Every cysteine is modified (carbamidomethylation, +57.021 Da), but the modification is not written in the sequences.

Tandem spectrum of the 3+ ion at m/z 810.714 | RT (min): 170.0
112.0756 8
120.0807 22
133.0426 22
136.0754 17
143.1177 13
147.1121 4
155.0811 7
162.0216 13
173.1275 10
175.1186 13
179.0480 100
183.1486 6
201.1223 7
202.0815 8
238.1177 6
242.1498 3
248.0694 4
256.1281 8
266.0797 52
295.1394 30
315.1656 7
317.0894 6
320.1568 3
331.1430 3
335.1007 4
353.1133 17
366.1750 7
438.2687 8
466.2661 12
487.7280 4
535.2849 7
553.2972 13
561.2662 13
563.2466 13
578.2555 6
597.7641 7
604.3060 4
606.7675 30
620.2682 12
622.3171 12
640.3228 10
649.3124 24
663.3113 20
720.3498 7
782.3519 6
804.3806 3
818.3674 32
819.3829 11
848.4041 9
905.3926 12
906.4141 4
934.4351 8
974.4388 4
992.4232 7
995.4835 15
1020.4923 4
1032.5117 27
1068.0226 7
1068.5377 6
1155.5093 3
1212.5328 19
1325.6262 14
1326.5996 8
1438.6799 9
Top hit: [+42.0106]-KYQKEEFCGLLSSPTGPLSSC
Posterior probability: 0.99
Mods: acetylation on the N-terminus
Molecular formula: C105H164N26O36S2
Calculated monoisotopic mass: 2429.1243 Da
Bonds covered: 13 of 20
Residues whose order the peaks leave open: K1-E6, P14-T15, P17-L18
Matched peaks:
- 179.0480: y1
- 266.0797: y2
- 353.1133: y3
- 563.2466: y5
- 620.2682: y6
- 818.3674: y8
- 905.3926: y9
- 992.4232: y10
- 848.4041: b6
- 995.4835: b7
- 1155.5093: b8
- 578.2555: b8++
- 1212.5328: b9
- 606.7675: b9++
- 1325.6262: b10
- 663.3113: b10++
- 1438.6799: b11
- 934.4351: b16++
- 248.0694: y2-H2O
- 335.1007: y3-H2O
- 974.4388: y10-H2O
- 597.7641: b9-H2O++
- 143.1177: a1
- 155.0811: GP internal
- 173.1275: LS-CO internal
- 201.1223: LS internal
- 238.1177: PTG-H2O internal
- 256.1281: PTG internal
- 331.1430: CGL internal
- 466.2661: PTGPL internal
- 553.2972: PTGPLS internal
- 120.0807: immonium F
- 133.0426: immonium C(cam)
- 136.0754: immonium Y

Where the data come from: Sample species: Homo sapiens. Conditions of this sample: material: colorectal tissue, microdissected cells (FFPE); clinical group: normal mucosa. Ion dissociation was performed by HCD.